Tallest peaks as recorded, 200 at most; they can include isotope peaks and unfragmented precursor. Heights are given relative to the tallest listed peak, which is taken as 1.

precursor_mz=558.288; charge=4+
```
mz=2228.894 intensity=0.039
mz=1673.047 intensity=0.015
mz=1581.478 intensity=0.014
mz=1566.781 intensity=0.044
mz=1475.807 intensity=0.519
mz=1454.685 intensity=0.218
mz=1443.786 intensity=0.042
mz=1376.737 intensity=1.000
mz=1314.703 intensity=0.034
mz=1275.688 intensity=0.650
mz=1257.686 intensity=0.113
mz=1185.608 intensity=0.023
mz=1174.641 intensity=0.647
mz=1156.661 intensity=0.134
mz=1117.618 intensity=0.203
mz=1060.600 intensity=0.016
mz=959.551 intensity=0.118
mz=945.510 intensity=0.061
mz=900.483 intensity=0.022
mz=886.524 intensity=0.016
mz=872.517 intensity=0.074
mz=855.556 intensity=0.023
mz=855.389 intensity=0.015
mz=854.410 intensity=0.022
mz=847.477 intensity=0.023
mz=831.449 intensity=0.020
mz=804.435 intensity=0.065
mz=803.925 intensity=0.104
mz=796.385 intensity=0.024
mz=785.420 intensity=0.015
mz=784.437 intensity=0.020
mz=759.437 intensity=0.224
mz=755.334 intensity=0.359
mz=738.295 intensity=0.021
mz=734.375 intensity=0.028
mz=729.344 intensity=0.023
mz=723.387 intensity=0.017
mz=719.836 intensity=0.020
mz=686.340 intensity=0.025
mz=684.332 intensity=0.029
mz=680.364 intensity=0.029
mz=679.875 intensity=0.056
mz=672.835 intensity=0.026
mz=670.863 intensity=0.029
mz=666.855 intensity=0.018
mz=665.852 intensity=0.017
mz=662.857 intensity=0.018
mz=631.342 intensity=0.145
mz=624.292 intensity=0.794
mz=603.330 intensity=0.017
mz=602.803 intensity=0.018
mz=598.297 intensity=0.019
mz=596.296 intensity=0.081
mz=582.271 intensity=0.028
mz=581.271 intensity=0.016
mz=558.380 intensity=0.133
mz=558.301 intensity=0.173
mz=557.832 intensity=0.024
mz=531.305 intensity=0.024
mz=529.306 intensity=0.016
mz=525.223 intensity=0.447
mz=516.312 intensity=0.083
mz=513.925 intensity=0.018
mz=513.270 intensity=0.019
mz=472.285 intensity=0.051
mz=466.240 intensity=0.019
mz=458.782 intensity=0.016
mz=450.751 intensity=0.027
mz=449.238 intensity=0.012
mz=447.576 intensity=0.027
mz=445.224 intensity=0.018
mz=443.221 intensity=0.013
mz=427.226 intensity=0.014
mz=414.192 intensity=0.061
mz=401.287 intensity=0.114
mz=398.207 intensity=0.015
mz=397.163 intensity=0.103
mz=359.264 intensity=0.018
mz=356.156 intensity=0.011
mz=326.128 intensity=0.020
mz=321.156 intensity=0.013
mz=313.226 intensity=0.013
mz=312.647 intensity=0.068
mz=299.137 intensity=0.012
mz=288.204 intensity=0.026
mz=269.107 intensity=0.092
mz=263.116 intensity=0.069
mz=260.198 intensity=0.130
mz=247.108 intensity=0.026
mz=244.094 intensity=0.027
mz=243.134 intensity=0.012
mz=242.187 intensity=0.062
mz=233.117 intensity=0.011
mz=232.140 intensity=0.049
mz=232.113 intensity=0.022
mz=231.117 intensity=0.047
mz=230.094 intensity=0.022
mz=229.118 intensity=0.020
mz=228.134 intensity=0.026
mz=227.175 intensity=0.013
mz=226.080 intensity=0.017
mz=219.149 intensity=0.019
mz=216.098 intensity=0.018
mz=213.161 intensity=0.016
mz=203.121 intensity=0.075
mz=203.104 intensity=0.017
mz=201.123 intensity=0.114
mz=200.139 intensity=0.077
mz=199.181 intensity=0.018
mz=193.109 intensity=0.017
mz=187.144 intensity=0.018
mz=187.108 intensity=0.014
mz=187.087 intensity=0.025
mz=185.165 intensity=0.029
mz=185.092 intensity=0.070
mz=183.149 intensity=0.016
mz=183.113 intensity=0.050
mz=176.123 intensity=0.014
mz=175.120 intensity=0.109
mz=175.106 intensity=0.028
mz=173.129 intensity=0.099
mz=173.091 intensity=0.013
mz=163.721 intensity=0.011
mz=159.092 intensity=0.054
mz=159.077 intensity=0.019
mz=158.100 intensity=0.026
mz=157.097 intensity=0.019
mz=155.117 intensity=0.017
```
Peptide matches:
1) HMGAQVMVTTGGTSLKDDILR: 0.99
Backbone bonds with an ion: 19 of 20
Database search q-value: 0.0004
Protein: RNA helicase (NEMVEDRAFT_v1g167719, A7S8H2)
Order taken from the database: H1-M2
Peak annotations:
m/z 159.077: int(TG)
m/z 173.129: int(VT-CO)
m/z 175.106: int(TT-CO)
m/z 175.120: y1
m/z 176.123: y1+i
m/z 183.113: int(VT-H2O)
m/z 185.092: int(TT-H2O)
m/z 199.181: int(IL-CO)
m/z 200.139: int(QV-CO)
m/z 201.123: int(VT)
m/z 203.104: int(TT)
m/z 203.121: int(VM-CO)
m/z 216.098: int(TGG)
m/z 227.175: int(IL)
m/z 228.134: int(QV)
m/z 229.118: int(DI)
m/z 231.117: int(VM)
m/z 242.187: int(LK)
m/z 263.116: b5^2
m/z 269.107: b2
m/z 288.204: y2
m/z 312.647: b6^2
m/z 326.128: b3
m/z 397.163: b4
m/z 401.287: y3
m/z 516.312: y4
m/z 525.223: b5
m/z 596.296: a6
m/z 624.292: b6
m/z 631.342: y5
m/z 679.875: y13-H2O^2
m/z 680.364: y13-NH3^2
m/z 755.334: b7
m/z 759.437: y6
m/z 803.925: y15^2
m/z 854.410: b8
m/z 872.517: y7
m/z 959.551: y8
m/z 1060.600: y9
m/z 1117.618: y10
m/z 1174.641: y11
m/z 1257.686: y12-H2O
m/z 1275.688: y12
m/z 1376.737: y13
m/z 1454.685: b15-NH3
m/z 1475.807: y14

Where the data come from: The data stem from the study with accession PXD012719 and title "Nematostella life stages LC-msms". The sample is from Nematostella vectensis. The peptides result from digestion with trypsin. Instrument: Q Exactive. Charge deconvolution was applied to those fragments whose charge was readable.